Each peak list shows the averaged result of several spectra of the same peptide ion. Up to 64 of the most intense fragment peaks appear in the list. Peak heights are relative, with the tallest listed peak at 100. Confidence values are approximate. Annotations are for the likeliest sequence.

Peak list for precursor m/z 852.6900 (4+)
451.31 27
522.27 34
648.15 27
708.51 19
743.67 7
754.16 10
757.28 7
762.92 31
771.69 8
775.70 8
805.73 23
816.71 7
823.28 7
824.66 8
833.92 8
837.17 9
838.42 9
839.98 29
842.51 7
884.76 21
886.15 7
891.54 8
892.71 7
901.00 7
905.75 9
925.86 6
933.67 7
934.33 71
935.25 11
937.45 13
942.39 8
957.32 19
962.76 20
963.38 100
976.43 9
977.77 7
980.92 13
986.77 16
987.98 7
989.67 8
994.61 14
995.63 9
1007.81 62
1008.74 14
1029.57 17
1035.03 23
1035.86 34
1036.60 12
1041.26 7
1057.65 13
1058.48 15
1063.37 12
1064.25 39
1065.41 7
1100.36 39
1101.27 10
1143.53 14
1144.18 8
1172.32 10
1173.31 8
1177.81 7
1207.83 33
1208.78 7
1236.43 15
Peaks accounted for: 451.31 is y1, 522.27 is y2, 648.15 is b9^2+, 708.51 is y3, 754.16 is b11^2+, 771.69 is y12^2+, 884.76 is b13^2+, 934.33 is b14^2+, 937.45 is y5, 994.61 is y6, 995.63 is y6 13C, 1007.81 is b15^2+, 1035.86 is b16^2+, 1057.65 is y17^2+, 1100.36 is b17^2+, 1143.53 is b18^2+, 1172.32 is b19^2+, 1207.83 is b20^2+, 1236.43 is b21^2+
Assignment: (+304.21)-SGPFGQIFRPDNFVFGQSGAGNN(+0.98)WAK(+304.21)
Chance of being right: 0.65
Alternatives: (+304.21)-SGPFGQIFRPDNFVFGQSGAGN(+0.98)NWAK(+304.21) (0.15); (+304.21)-SGPFGQIFRPDN(+0.98)FVFGQSGAGNNWAK(+304.21) (0.10); (+304.21)-SGPFGQ(+0.98)IFRPDNFVFGQSGAGNNWAK(+304.21) (0.05)

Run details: Species: Arabidopsis thaliana. The method of fragmentation was CID. Fragments were measured at unit resolution, so match them within 0.5 m/z.